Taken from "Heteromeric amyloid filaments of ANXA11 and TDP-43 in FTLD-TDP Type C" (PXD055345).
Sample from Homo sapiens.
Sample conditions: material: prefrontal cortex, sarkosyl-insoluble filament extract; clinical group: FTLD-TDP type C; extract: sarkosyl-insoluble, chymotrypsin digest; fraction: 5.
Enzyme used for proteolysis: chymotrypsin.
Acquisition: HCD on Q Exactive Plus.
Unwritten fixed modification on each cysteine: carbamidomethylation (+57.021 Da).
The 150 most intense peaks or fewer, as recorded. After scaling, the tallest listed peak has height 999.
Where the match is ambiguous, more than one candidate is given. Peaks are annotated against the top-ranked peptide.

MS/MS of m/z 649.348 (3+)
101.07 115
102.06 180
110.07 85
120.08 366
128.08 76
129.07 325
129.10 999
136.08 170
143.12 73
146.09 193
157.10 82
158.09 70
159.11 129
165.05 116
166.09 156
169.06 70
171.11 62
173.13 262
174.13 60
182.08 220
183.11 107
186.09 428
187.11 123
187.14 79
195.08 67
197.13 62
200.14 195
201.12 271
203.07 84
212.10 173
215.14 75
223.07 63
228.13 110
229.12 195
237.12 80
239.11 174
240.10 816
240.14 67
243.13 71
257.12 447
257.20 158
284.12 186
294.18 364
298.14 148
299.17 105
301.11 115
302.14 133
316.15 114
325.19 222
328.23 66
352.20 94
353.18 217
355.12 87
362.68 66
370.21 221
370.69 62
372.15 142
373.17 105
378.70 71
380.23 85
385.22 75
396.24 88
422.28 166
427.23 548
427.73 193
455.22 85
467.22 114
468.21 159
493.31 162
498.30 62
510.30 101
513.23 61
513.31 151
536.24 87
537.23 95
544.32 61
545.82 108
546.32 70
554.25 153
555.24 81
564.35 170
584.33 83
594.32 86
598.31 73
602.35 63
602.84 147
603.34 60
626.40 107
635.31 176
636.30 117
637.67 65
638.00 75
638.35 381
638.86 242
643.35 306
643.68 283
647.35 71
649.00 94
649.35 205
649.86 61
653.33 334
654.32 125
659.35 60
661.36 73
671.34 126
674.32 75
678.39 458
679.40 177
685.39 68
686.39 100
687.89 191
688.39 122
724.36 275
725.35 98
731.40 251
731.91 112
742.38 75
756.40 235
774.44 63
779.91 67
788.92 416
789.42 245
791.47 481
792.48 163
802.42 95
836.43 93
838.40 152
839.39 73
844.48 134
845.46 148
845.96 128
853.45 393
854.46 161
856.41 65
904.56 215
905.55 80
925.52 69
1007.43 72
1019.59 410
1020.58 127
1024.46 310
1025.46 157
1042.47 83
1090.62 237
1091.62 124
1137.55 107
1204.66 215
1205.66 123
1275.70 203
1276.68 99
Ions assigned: y1+ +F 166.09 | y2+ +K 294.18 | y3+ +K 422.28 | y4+ +A 493.31 | y5+ +A 564.35 | y6+ +N 678.39 | y7+ +I 791.47 | y7++ 396.24 | y8+ +I 904.56 | y9+ +D 1019.59 | y9++ 510.30 | y10+ +A 1090.62 | y10++ 545.82 | y11+ +N 1204.66 | y11++ 602.84 | y12+ +A 1275.70 | y12++ 638.35 | y13++ +V 687.89 | y14++ +S 731.40 | y15++ +D 788.92 | y16++ +I 845.46 | b2+ +QQ 257.12 | b3+ +I 370.21 | b6+ +DSV 671.34 | b7+ +A 742.38 | b8+ +N 856.41 | b10+ +AD 1042.47 | y6-NH3+ 661.36 | y11-NH3++ 594.32 | y15-H2O++ 779.91 | b2-H2O+ 239.11 | b2-NH3+ 240.10 | b3-H2O+ 352.20 | b3-NH3+ 353.18 | b4-H2O+ 467.22 | b4-NH3+ 468.21 | b5-H2O+ 554.25 | b5-NH3+ 555.24 | b6-H2O+ 653.33 | b7-H2O+ 724.36 | b8-H2O+ 838.40 | b8-NH3+ 839.39 | b10-H2O+ 1024.46 | b11-H2O+ 1137.55 | a1+ 101.07 | prec-H2O+++ 643.35 | int. VA-CO 143.12 | int. AN-CO 158.09 | int. SV-CO 159.11 | int. VA 171.11 | int. AN 186.09 | int. SV 187.11 | int. AK 200.14 | int. ID-CO 201.12 | int. DS 203.07 | int. IN 228.13 | int. ID 229.12 | int. KK 257.20 | int. DSV-H2O 284.12 | int. IDS-H2O 298.14 | int. INA 299.17 | int. NAD 301.11 | int. DSV 302.14 | int. IDS 316.15 | int. AKK 328.23 | int. ANAD 372.15 | int. DSVA 373.17 | int. NAAK 385.22 | imm(F) 120.08 | y10++ 13C 546.32 | y11++ 13C 603.34 | y12++ 13C 638.86 | prec-H2O+++ 13C 643.68 | y6+ 13C 679.40 | y13++ 13C 688.39 | y14++ 13C 731.91 | y15++ 13C 789.42 | y7+ 13C 792.48 | y16++ 13C 845.96 | y9+ 13C 1020.58 | b10-H2O+ 13C 1025.46 | y10+ 13C 1091.62 | y11+ 13C 1205.66
Shortlist:
1. QQIDSVANADIINAAKKF (confidence 99%)
PTMs: none | Theoretical neutral mass: 1945.0269 Da | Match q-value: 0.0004 | Protein match: Cytochrome b-c1 complex subunit 2, mitochondrial (UQCRC2, P22695) | Observed mass: 1945.022 Da